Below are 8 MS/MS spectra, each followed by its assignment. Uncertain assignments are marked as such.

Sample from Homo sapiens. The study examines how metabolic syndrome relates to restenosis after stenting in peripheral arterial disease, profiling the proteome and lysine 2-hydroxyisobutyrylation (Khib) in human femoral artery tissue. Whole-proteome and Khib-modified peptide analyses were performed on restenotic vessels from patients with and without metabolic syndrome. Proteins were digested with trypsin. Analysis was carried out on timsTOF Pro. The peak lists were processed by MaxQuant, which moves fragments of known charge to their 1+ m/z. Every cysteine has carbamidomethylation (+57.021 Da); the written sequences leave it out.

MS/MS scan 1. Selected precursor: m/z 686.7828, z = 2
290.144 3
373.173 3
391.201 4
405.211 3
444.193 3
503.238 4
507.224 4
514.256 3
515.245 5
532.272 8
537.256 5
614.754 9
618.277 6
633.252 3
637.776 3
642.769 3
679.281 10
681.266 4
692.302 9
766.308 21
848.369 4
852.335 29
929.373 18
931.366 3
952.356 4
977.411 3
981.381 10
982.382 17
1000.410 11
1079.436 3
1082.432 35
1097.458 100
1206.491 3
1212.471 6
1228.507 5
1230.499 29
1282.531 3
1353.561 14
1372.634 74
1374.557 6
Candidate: GSMPAYSGN[+0.9840]NMDK, probability 85%
Elemental formula: C55H85N15O22S2
Interpreted peaks: 1097.458 = y10, 766.308 = y7, 929.373 = y8, 1000.410 = y9, 679.281 = y6, 614.754 = y11++, 1228.507 = y11, 507.224 = y4, 444.193 = b5

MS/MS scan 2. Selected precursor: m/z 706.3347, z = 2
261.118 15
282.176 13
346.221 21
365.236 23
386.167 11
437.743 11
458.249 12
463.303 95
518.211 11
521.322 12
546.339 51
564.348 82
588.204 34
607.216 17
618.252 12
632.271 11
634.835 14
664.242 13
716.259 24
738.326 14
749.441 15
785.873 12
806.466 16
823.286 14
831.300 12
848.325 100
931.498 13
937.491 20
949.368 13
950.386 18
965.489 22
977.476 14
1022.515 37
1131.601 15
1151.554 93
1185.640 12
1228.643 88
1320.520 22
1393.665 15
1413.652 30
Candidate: HLIVTPSGCGEQN, probability 99%
Elemental formula: C58H94N18O21S
Interpreted peaks: 848.325 = y8, 463.303 = b4, 1151.554 = b11, 564.348 = b5, 546.339 = b5-H2O, 1022.515 = b10, 965.489 = b9, 346.221 = b3-H2O, 937.491 = a9, 607.216 = y5, 261.118 = y2, 949.368 = y9, 664.242 = y6, 831.300 = y8-NH3

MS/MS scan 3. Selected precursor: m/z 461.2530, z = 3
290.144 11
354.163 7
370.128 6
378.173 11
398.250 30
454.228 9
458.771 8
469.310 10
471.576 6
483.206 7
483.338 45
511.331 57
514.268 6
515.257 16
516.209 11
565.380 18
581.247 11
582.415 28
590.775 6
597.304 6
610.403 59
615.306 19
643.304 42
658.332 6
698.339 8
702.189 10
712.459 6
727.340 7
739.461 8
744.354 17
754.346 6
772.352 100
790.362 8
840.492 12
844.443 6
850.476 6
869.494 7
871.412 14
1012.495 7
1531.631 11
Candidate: RIQLVEE[-18.0106]ELDR, probability 60%; alternatively RIQLVEEE[-18.0106]LDR, probability 20%; alternatively RIQLVE[-18.0106]EELDR, probability 5%
The doubt is over which residue is modified.
Interpreted peaks (best match): 772.352 = y6, 610.403 = b5, 511.331 = b4, 483.338 = a4, 643.304 = y5, 398.250 = b3, 871.412 = y7, 290.144 = y2, 483.206 = EE[-18.0106]EL internal, 354.163 = E[-18.0106]EL internal, 850.476 = b7

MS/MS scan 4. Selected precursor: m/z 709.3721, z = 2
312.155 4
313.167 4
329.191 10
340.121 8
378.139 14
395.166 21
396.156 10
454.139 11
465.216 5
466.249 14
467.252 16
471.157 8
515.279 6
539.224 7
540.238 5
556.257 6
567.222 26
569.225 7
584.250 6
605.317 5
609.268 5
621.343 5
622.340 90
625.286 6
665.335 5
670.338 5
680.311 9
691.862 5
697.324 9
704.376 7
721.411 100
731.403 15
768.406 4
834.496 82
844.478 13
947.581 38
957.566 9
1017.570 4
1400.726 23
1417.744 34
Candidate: AGN[-17.0265]NMLLVGVHGPR, probability 35%; alternatively AGNN[-17.0265]MLLVGVHGPR, probability 35%
The doubt is over which residue is modified.
Interpreted peaks (best match): 721.411 = y7, 622.340 = y6, 834.496 = y8, 947.581 = y9, 567.222 = b6-NH3, 466.249 = y4, 454.139 = b5-NH3, 329.191 = y3, 680.311 = b7-NH3, 697.324 = b7, 471.157 = b5, 340.121 = b4, 704.376 = y7-NH3, 584.250 = b6, 605.317 = y6-NH3, 665.335 = y13-NH3++

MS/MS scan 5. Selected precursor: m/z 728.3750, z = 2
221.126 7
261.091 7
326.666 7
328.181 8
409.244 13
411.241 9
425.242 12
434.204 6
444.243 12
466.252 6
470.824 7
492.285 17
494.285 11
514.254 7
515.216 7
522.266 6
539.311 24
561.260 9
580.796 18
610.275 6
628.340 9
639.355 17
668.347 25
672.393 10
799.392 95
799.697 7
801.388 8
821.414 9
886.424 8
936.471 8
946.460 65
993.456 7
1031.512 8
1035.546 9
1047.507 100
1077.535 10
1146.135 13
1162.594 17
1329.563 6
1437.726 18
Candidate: [-18.0106]-EALLTFMEQVHR, probability 50%
Interpreted peaks: 1047.507 = y8, 799.392 = y6, 946.460 = y7, 668.347 = y5, 539.311 = y4, 580.796 = y9++, 639.355 = b6-H2O, 492.285 = b5-H2O, 409.244 = b4, 411.241 = y3, 628.340 = y10-H2O++, 261.091 = ME internal

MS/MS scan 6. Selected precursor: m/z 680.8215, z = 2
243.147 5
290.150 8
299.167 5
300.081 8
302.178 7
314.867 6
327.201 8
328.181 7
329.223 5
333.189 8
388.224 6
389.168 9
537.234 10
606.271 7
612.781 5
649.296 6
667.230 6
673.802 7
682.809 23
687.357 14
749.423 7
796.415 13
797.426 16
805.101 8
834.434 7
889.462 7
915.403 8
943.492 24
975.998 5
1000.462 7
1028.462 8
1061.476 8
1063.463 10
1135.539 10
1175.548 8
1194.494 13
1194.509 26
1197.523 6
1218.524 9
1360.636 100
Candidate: NALFCLESAWK with a sodium ion in place of a proton (+21.982 Da); the site is not settled, probability 40%
Interpreted peaks: 1360.636 = p, 333.189 = y2, 1028.462 = b9, 915.403 = y7, 1175.548 = y9, 606.271 = b5, 1197.523 = b10-NH3, 299.167 = b3

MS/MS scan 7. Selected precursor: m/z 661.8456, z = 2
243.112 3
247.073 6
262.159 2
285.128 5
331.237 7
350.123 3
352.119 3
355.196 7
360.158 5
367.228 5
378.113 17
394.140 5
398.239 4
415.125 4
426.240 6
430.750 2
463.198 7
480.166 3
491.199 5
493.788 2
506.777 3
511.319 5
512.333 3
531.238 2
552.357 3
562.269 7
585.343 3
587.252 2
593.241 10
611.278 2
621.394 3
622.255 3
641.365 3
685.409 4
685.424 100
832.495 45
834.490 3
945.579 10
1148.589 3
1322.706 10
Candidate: MDMLFPGSIALK, probability 90%
Elemental formula: C60H99N13O16S2
Interpreted peaks: 685.424 = y7, 832.495 = y8, 378.113 = b3, 945.579 = y9, 355.196 = PGSI internal, 331.237 = y3, 247.073 = b2, 360.158 = DML internal, 491.199 = b4, 350.123 = a3

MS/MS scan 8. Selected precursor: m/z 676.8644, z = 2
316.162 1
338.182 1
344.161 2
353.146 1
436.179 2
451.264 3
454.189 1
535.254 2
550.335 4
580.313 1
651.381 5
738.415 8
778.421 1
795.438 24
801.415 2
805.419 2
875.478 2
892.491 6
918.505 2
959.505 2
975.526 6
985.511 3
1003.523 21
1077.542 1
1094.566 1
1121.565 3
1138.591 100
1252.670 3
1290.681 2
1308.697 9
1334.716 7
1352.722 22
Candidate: TIYT[-18.0106]PGSTVLYR, probability 90%
Elemental formula: C63H97N15O18
Interpreted peaks: 1138.591 = y10, 795.438 = y7, 1352.722 = p, 738.415 = y6, 892.491 = y8, 975.526 = y9, 651.381 = y5, 550.335 = y4, 1121.565 = y10-NH3, 451.264 = y3, 344.161 = YT[-18.0106]P internal, 338.182 = y2